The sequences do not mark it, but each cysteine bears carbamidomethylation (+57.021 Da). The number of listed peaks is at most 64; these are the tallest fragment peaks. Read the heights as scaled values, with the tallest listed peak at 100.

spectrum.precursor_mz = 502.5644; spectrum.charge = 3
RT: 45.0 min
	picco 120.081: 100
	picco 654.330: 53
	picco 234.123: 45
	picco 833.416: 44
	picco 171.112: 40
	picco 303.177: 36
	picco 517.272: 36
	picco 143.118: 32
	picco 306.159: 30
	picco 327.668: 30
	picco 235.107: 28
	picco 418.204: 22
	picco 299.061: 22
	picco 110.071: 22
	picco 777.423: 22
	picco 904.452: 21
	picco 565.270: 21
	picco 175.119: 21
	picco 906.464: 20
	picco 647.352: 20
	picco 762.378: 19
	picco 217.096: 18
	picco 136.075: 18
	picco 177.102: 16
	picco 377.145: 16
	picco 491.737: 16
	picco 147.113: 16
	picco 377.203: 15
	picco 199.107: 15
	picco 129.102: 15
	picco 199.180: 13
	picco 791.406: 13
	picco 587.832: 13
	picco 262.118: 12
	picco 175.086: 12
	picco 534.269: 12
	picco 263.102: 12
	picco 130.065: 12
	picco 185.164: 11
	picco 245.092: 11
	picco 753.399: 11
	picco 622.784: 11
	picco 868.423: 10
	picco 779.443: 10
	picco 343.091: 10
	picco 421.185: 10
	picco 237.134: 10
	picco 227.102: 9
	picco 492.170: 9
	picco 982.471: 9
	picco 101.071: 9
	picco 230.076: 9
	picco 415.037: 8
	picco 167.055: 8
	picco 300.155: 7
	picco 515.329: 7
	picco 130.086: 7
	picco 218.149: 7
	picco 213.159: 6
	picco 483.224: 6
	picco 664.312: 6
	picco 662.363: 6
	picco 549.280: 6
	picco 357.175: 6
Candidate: NFDFNDVHVDGAR
Certainty: 0.99
Chemical formula: C65H92N20O22
Theoretical neutral mass: 1504.6695 Da
Intensity explained: 50%
Bond coverage: 10 of 12
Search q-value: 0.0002
Protein match: NADH dehydrogenase [ubiquinone] 1 alpha subcomplex subunit 9, mitochondrial (LOC116308660, A0A6P8JF47)
Location: 130-142
Neutral mass: 1504.671 Da
Residues whose order the peaks leave open: N1-F2, G11-A12
Peak identities: imm(H) at 110.071, imm(F) at 120.081, y1 at 175.119, internal ND at 230.076, a2 at 234.123, internal FD-CO at 235.107, internal VH at 237.134, b2-NH3 at 245.092, b2 at 262.118, internal FD at 263.102, y3 at 303.177, y6++ at 327.668, b3 at 377.145, y7++ at 377.203, y4 at 418.204, y9-NH3++ at 483.224, y9++ at 491.737, internal DFND at 492.170, y5 at 517.272, y10++ at 565.270, y11++ at 622.784, y6 at 654.330, y7 at 753.399, y8 at 868.423, y9 at 982.471
Another precursor seems to contribute: VAADLIDMR (2+, m/z 502.27): b2 at 171.112, y2 at 306.159, b4 at 357.175, y3 at 421.185, y4 at 534.269, y5 at 647.352, y6 at 762.378, y7 at 833.416, y8 at 904.452

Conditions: Taxon: Actinia fragacea. The sample: material: nematocysts; extract: SDT buffer protein extract, trypsin digest. Enzyme: trypsin. For these measurements the instrument was Q Exactive HF.